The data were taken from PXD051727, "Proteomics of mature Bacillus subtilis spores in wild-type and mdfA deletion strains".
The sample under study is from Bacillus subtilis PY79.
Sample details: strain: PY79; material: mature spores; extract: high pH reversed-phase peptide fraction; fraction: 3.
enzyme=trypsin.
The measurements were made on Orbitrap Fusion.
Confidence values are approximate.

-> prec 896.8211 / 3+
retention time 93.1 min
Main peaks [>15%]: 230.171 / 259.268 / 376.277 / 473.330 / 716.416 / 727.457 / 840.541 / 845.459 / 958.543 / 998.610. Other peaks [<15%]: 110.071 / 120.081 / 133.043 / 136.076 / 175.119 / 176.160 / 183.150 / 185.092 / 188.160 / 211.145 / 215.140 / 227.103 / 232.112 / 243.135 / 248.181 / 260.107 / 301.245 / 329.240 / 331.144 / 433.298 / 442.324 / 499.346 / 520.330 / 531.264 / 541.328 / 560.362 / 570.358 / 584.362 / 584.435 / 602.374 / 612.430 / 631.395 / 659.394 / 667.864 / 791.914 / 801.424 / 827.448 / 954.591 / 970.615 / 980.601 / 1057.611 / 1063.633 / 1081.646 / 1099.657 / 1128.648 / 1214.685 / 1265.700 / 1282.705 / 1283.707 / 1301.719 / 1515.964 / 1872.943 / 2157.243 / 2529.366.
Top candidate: [+229.1629]-VIGIDLGTTN[+0.9840]SC[+57.0215]VAVLEGGEPK[+229.1629]
Confidence: high, 99%
PTMs: a TMT 6/10/11-plex tag on the N-terminus, deamidation on N10, carbamidomethylation on C12 and a TMT 6/10/11-plex tag on K22
Molecular formula: C111[13C]8H200N26[15N]2O39S
Calculated mass: 2687.4457 Da
Precursor error: -1.6 ppm
Matched intensity: 67%
Cleavages seen: 19 of 21
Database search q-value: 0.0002
Protein: Chaperone protein DnaK (dnaK, P17820)
Organism: Bacillus subtilis
Measured neutral mass: 2687.441 Da
Residues the ladder does not order: G7-T8, C12-V13
Fragment matches: y2 at 473.33; b5 at 727.46; whole tag at 230.17; y5 at 716.42; y1 at 376.28; b6 at 840.54; b8 at 998.61; y6 at 845.46; y7 at 958.54; b8-H2O at 980.60; b4 at 612.43; b1 at 329.24; b3 at 499.35; y4 at 659.39; b2 at 442.32; b9 at 1099.66; b9-H2O at 1081.65; int C[+57.0215]V-CO at 232.11; b10 at 1214.69; int C[+57.0215]V at 260.11; y8 at 1057.61; b11-H2O at 1283.71; y6-H2O at 827.45; b11 at 1301.72; y9 at 1128.65; y3 at 602.37; int LE at 243.14; a1 at 301.25; int C[+57.0215]VA at 331.14; a4 at 584.44; a8 at 970.62; immonium C(cam) at 133.04; int EP at 227.10; y3-H2O at 584.36; int LE-CO at 215.14